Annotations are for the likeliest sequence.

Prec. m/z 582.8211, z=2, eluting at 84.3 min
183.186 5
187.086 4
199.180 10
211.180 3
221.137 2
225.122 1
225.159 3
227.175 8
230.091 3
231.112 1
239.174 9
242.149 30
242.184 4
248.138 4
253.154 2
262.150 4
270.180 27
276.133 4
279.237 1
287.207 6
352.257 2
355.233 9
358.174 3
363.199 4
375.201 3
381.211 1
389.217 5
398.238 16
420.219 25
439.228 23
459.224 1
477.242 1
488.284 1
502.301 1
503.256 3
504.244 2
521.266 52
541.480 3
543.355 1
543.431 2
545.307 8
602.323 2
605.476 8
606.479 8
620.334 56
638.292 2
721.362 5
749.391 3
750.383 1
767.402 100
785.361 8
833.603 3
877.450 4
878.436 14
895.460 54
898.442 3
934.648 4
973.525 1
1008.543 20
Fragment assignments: 262.150: y2, 363.199: y3, 420.219: y4, 521.266: y5, 620.334: y6, 767.402: y7, 895.460: y8, 1008.543: y9, 270.180: b2, 398.238: b3, 545.307: b4, 503.256: y5-H2O, 504.244: y5-NH3, 602.323: y6-H2O, 749.391: y7-H2O, 750.383: y7-NH3, 375.201: y7-H2O++, 877.450: y8-H2O, 878.436: y8-NH3, 439.228: y8-H2O++, 381.211: b3-NH3, 242.184: a2, 242.149: LQ internal, 248.138: QF-CO internal, 276.133: QF internal, 389.217: LQF internal, 488.284: LQFV internal
Candidate: (+43.01)-LLQFVTGTSR
Match confidence: 0.99
Mods: carbamylation on the N-terminus; Elemental formula: C51H85N15O16; Calculated mass: 1163.6299 Da; Precursor error: -1.9 ppm; Backbone bonds with an ion: 8 of 9; Order taken from the database: S9-R10

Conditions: Source organism: Homo sapiens. The study examines how HER2-positive BT-474 breast cancer cells respond to the kinase inhibitor lapatinib and how kinome reprogramming and signalling rewiring arise in an established lapatinib-resistant cell line model. Proteome, kinome and phosphoproteome were profiled by mass spectrometry in three biological replicates. The sample: strain: BT-474; material: cultured breast cancer cells; extract: full proteome, hydrophilic strong anion exchange fractionation; fraction: 3. The peptides result from digestion with trypsin. The fragmentation method was HCD.